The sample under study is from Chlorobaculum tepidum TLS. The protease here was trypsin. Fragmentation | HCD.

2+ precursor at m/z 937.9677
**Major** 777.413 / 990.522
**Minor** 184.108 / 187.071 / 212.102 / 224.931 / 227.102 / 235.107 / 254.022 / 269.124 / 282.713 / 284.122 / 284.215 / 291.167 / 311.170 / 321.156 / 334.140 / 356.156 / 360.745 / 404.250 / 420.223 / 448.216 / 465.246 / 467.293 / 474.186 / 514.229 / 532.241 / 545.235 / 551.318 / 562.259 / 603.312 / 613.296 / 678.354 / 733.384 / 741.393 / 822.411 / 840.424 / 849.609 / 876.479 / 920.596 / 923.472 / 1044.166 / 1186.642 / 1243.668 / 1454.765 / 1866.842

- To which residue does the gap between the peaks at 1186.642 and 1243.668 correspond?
  Gap: 57.026 | Match: glycine (G) | Residue mass: 57.021

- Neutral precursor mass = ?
  From (m/z − 1.00728) × 2 we get 1873.921 Da.

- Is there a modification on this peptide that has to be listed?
  No, nothing to report.

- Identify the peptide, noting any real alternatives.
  {"GEFSPNGPVNVPEFGTVK": "99%"}

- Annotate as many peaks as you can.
    777.41 y7
  990.52 y9
  187.07 b2
  1243.67 y12
  551.32 y5
  1186.64 y11
  876.48 y8
  269.12 internal PNG
  212.10 internal PN
  465.25 internal PNGPV
  235.11 internal FS
  404.25 y4
  334.14 b3
  1454.77 y14
  532.24 internal PEFGT
  311.17 internal PVN
  227.10 internal PE
  356.16 internal SPNG
  184.11 internal PN-CO

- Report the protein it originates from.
  prolyl oligopeptidase (CT1301, Q8KCV9), residues 580 to 597.

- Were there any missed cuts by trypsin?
  No site was missed.

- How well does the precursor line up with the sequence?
  The error is -0.1 ppm relative to the theoretical m/z of 937.9678.

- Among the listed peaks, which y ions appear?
  y4, y5, y7, y8, y9, y11, y12 and y14.